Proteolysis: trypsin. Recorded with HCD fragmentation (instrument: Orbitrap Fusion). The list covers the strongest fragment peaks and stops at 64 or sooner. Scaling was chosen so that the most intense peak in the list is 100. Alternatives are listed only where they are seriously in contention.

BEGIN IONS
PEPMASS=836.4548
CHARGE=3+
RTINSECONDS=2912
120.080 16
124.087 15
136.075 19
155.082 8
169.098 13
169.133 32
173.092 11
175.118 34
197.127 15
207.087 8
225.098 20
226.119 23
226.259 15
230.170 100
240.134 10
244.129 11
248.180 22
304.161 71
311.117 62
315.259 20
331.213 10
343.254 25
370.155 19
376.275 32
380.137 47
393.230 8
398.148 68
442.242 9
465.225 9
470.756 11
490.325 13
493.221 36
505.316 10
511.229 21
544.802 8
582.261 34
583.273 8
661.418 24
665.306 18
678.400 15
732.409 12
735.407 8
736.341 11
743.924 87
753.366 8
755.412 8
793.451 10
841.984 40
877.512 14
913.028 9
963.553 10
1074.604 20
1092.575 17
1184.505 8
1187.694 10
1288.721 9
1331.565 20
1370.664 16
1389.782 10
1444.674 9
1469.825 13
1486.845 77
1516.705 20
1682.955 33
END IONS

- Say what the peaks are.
  376.275 -> y1 | 505.316 -> y2 | 661.418 -> y3 | 331.213 -> y3^2+ | 1074.604 -> y7 | 1187.694 -> y8 | 1288.721 -> y9 | 1389.782 -> y10 | 1486.845 -> y11 | 743.924 -> y11^2+ | 793.451 -> y12^2+ | 1682.955 -> y13 | 841.984 -> y13^2+ | 877.512 -> y14^2+ | 913.028 -> y15^2+ | 963.553 -> y16^2+ | 311.117 -> b2 | 398.148 -> b3 | 511.229 -> b4 | 582.261 -> b5 | 1469.825 -> y11-NH3 | 735.407 -> y11-NH3^2+ | 380.137 -> b3-H2O | 493.221 -> b4-H2O | 665.306 -> b6-H2O | 736.341 -> b7-H2O | 370.155 -> a3 | 155.082 -> int AT-H2O | 169.098 -> int AP | 169.133 -> int PV-CO | 173.092 -> int AT | 197.127 -> int PV | 207.087 -> int HS-H2O | 225.098 -> int HS | 226.119 -> int ATA-H2O | 240.134 -> int AAP | 244.129 -> int ATA | 230.170 -> whole tag

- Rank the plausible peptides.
  [+42.0106]-MHSLATAAPVPTTLAQVDREK[+229.1629], probability 99%

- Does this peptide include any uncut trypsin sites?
  Yes; the enzyme missed 1, after R19.

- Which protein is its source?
  CCR4-NOT transcription complex subunit 9 (CNOT9, Q92600), residues 1 to 21.

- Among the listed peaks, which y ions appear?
  y1, y2, y3, y7, y8, y9, y10, y11, y12, y13, y14, y15 and y16.

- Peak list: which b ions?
  b2, b3, b4 and b5.